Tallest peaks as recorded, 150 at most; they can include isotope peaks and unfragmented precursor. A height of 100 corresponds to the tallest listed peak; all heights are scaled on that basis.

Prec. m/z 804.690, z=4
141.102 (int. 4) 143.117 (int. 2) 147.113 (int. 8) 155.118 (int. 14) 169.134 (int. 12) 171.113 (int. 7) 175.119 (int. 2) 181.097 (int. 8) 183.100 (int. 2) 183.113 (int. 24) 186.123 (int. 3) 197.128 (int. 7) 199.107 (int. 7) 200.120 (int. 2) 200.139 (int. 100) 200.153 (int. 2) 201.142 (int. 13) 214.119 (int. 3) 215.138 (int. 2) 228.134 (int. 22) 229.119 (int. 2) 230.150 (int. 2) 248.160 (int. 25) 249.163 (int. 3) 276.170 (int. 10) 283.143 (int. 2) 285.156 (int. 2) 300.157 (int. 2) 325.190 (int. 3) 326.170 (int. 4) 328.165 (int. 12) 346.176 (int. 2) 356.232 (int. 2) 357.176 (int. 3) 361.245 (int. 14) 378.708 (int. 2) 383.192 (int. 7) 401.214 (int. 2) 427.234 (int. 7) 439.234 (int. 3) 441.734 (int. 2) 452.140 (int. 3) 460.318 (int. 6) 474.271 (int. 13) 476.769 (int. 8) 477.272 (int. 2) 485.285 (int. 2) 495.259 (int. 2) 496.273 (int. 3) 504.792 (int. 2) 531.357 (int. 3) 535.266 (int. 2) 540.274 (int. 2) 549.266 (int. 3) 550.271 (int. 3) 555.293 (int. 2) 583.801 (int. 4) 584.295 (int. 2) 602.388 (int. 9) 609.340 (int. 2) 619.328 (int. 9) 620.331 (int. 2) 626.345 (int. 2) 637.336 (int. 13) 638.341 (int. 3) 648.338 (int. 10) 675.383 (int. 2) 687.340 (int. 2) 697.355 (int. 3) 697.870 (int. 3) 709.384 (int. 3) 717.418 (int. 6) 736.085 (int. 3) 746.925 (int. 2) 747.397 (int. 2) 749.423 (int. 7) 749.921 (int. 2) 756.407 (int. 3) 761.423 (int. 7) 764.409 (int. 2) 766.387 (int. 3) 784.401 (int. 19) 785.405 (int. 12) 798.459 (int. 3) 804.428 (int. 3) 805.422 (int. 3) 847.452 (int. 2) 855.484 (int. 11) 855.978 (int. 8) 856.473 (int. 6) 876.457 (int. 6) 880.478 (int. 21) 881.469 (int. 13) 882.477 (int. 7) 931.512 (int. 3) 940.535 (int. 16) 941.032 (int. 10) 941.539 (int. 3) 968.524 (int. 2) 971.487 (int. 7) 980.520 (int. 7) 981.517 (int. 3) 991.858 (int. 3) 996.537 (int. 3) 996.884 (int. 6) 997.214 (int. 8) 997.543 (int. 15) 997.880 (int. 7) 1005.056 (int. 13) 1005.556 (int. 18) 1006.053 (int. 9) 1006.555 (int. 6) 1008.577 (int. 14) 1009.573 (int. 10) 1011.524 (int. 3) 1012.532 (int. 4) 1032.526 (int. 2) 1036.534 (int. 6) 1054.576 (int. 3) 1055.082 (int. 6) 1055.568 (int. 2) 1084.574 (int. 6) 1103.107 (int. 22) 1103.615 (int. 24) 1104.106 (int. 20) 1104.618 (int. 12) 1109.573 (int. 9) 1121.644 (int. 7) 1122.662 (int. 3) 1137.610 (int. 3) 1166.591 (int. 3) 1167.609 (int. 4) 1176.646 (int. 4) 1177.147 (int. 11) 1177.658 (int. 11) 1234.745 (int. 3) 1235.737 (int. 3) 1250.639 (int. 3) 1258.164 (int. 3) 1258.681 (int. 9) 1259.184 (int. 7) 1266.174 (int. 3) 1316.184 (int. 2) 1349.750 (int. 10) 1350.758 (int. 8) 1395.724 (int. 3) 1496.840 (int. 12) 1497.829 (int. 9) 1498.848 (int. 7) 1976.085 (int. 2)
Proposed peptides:
- NLPTFKYFPVEGLNVFDLLKYDAAVITK (99%)
Modified residues: none
Molecular formula: C155H235N33O41
Bonds covered: 24 of 27
Protein match: Large ribosomal subunit protein uL4 (rplD, P61061)
Protein positions: 167-194
Precursor neutral mass: 3214.731 Da
Ions assigned:
147.113,y1 +K
248.160,y2 +T
361.245,y3 +I
460.318,y4 +V
531.357,y5 +A
602.388,y6 +A
717.418,y7 +D
880.478,y8 +Y
1008.577,y9 +K
504.792,y9²⁺
1121.644,y10 +L
1234.745,y11 +L
1349.750,y12 +D
675.383,y12²⁺
1496.840,y13 +F
798.459,y14²⁺ +V
855.484,y15²⁺ +N
940.535,y17²⁺ +GL
1005.056,y18²⁺ +E
1054.576,y19²⁺ +V
1103.107,y20²⁺ +P
1176.646,y21²⁺ +F
1258.164,y22²⁺ +Y
996.884,y26³⁺
228.134,b2 +NL
325.190,b3 +P
1011.524,b8
697.355,b12²⁺
230.150,y2-H2O
496.273,y9-NH3²⁺
931.512,y17-H2O²⁺
996.537,y18-NH3²⁺
555.293,b5-H2O
847.452,b7-NH3
200.139,a2
143.117,int GL-CO
169.134,int PV-CO
171.113,int GL
181.097,int PT-H2O
186.123,int NV-CO
197.128,int PV
199.107,int PT
214.119,int NV
215.138,int IT
229.119,int VE
276.170,int FK
285.156,int GLN
300.157,int EGL
326.170,int PVE
328.165,int PTF-H2O
346.176,int PTF
357.176,int DAAV
383.192,int PVEG
439.234,int FKY
474.271,int PTFK
637.336,int PTFKY
784.401,int PTFKYF
201.142,a2 M+1
249.163,y2 M+1
638.341,int PTFKY M+1
785.405,int PTFKYF M+1
855.978,y15²⁺ M+1
856.473,y15²⁺ M+2
941.032,y17²⁺ M+1
941.539,y17²⁺ M+2
997.214,y26³⁺ M+1
997.543,y26³⁺ M+2
997.880,y26³⁺ M+3
1005.556,y18²⁺ M+1
1006.053,y18²⁺ M+2
1006.555,y18²⁺ M+3
1009.573,y9 M+1
1012.532,b8 M+1
1055.082,y19²⁺ M+1
1103.615,y20²⁺ M+1
1350.758,y12 M+1

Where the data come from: Whole cell extracts or sucrose-gradient fractions digested with LysC/trypsin (iST PreOmics kit); nano-LC C18 with DMSO/formic acid gradients; data-dependent positive mode on Q Exactive (HCD) or LTQ Orbitrap Velos (CID); MaxQuant label-free quantification. Recorded for this sample: organism: Bdellovibrio bacteriovorus; material: cells; extract: whole cell extract; method: Q Exactive, HCD, 120 min gradient. Digestion: trypsin. Fragmentation mode: HCD.